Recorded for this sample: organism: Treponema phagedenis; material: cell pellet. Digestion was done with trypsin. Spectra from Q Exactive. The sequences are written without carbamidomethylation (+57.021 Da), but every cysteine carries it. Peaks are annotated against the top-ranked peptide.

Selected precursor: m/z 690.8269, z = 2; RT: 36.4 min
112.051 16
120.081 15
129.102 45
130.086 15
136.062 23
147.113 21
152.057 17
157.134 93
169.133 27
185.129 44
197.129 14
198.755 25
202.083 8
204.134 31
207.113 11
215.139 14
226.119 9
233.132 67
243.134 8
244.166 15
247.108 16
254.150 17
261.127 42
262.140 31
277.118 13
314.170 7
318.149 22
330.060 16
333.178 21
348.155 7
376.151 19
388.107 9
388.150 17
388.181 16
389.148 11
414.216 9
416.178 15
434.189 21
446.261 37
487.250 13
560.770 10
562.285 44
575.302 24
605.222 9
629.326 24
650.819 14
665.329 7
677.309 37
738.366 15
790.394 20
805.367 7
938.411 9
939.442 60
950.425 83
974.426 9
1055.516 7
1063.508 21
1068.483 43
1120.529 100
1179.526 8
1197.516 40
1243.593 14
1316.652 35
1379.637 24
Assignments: 1120.53 = y10; 950.43 = y8; 233.13 = a2; 129.10 = y1-18; 562.29 = y5; 261.13 = b2; 677.31 = y6; 262.14 = y2; 318.15 = b3; 147.11 = y1; 1063.51 = y9; 434.19 = y4; 790.39 = y7; 254.15 = b3-64; 130.09 = y1-17; 416.18 = y4-18; 197.13 = b2-64; 389.15 = internal-CLD; 560.77 = y10(2+); 1055.52 = b10-64
Potential peptides:
* M(+15.99)LGLCLDKGDDK: 0.99
Molecular formula: C56H97N15O21S2
Error: -2.3 ppm
Intensity explained: 42%
Cleavages seen: 9 of 11
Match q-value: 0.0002
Neutral mass: 1379.639 Da
Likely also present: ALEESNYELEGK/2 at m/z 691.33, with 185.13 = b2; 204.13 = y2; 314.17 = b3; 333.18 = y3; 446.26 = y4; 575.30 = y5; 738.37 = y6; 939.44 = y8; 1068.48 = y9